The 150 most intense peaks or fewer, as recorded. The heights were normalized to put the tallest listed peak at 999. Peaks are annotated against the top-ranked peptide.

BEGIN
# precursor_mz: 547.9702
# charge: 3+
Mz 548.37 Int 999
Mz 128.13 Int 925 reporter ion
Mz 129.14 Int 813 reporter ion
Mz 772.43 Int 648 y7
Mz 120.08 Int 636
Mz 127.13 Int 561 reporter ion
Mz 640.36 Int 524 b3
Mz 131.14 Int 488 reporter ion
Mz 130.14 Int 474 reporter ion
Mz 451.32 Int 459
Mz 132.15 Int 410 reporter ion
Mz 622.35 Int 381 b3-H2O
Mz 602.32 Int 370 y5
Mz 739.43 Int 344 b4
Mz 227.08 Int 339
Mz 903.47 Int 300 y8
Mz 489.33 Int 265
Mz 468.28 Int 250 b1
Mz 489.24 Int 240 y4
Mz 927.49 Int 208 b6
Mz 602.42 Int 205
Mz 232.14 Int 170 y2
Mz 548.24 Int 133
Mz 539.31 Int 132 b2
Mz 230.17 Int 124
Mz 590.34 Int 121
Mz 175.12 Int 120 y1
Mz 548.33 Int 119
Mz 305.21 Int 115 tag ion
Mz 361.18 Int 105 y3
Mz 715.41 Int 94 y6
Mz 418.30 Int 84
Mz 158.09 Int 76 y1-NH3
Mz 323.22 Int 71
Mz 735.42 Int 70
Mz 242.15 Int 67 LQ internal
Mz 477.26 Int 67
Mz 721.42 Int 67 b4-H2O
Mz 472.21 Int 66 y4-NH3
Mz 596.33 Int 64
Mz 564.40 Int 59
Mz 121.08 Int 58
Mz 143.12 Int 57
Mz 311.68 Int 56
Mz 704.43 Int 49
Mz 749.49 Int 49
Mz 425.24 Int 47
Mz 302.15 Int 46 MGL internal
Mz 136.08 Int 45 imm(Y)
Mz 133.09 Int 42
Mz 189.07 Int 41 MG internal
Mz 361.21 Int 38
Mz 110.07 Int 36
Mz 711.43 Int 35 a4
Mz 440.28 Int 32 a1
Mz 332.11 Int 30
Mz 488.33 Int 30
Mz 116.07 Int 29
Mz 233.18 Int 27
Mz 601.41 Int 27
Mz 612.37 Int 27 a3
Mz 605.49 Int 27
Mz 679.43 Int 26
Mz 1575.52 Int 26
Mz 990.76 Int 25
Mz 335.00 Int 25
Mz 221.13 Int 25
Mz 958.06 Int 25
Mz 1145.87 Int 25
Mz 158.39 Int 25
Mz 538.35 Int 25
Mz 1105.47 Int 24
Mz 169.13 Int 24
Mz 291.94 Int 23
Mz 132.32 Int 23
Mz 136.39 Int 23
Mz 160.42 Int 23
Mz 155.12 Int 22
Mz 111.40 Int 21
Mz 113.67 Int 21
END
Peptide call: (tmtpro)-YATVMGLLQEGR
Match probability: 0.99
Not ruled out: none
Modifications: a TMTpro tag on the N-terminus | Formula: C66[13C]7H121N17[15N]2O21S | Monoisotopic mass: 1640.8881 Da | Precursor error: +0.4 ppm | Bonds covered: 11 of 11 | Stretches of unproven order: none

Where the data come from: Proteins were subjected to digestion with trypsin. Source instrument: Orbitrap Exploris 480. Where isotope peaks gave a fragment's charge, it was converted to its singly charged m/z.